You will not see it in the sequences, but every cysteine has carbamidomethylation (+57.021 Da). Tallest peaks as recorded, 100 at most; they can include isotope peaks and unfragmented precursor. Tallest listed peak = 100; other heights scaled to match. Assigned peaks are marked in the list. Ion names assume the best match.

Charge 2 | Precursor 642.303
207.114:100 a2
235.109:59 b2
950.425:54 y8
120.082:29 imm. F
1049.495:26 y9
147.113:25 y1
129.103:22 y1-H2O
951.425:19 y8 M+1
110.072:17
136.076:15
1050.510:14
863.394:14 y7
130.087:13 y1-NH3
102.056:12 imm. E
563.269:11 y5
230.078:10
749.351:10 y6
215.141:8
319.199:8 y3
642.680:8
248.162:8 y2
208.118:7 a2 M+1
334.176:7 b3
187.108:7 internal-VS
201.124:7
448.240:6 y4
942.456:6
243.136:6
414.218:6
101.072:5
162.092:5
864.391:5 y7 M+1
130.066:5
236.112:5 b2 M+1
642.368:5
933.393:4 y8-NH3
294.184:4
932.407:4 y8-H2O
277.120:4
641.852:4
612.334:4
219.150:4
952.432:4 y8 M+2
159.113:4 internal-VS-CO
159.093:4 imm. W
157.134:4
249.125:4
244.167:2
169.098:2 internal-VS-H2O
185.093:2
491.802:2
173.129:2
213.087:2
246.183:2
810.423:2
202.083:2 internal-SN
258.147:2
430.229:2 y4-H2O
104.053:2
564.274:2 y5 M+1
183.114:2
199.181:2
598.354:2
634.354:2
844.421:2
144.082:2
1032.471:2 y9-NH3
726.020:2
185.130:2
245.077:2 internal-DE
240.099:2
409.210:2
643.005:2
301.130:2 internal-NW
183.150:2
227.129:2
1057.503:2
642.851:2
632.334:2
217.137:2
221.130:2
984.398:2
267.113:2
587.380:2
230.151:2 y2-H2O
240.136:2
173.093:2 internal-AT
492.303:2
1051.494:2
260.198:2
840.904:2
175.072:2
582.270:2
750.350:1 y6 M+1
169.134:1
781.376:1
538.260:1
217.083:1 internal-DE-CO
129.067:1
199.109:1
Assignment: SFVSNWDEATK
Posterior probability: 99%
Modified residues: none; Bond coverage: 9 of 10; Protein match: Ribosomal L1 domain-containing protein 1 (RSL1D1, O76021); Location: 266-276; Precursor neutral mass: 1282.591 Da

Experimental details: The sample was prepared from Homo sapiens. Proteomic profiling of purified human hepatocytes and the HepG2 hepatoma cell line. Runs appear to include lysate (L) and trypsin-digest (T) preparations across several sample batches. Conditions of this sample: method: Q Exactive, LC-MS/MS. Fragmented by HCD.